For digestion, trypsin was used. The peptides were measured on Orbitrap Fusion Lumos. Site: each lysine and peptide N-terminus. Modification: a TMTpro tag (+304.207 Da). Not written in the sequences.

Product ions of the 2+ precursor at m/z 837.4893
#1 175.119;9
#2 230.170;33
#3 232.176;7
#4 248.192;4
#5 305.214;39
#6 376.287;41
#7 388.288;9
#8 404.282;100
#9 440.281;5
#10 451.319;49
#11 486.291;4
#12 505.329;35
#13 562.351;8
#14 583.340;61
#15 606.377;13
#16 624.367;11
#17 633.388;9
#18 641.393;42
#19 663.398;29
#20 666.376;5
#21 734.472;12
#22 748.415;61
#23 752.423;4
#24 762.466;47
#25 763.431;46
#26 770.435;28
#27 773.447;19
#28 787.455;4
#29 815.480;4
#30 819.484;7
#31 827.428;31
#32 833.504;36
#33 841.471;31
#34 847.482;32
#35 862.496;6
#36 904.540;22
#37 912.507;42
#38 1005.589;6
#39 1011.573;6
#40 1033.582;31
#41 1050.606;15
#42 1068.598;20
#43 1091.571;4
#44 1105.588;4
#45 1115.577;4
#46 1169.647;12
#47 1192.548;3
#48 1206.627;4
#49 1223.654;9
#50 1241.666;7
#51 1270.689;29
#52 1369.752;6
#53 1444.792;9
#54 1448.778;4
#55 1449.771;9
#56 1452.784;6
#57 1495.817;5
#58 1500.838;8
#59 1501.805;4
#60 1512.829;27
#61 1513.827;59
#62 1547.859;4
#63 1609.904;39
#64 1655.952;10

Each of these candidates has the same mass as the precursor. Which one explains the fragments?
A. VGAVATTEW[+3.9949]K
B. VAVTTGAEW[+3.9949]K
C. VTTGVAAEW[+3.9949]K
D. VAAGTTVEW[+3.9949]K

Final answer: C, VTTGVAAEW[+3.9949]K.

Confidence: fairly confident
Peak labels: 305.21 [whole tag]; 376.29 [a1]; 404.28 [b1]; 451.32 [y1]; 505.33 [b2]; 606.38 [b3]; 624.37 [y2-NH3]; 641.39 [y2]; 663.40 [b4]; 734.47 [a5]; 752.42 [y3-H2O]; 762.47 [b5]; 770.44 [y3]; 833.50 [b6]; 841.47 [y4]; 904.54 [b7]; 912.51 [y5]; 1005.59 [a8]; 1011.57 [y6]; 1033.58 [b8]; 1068.60 [y7]; 1169.65 [y8]; 1223.65 [b9]; 1270.69 [y9]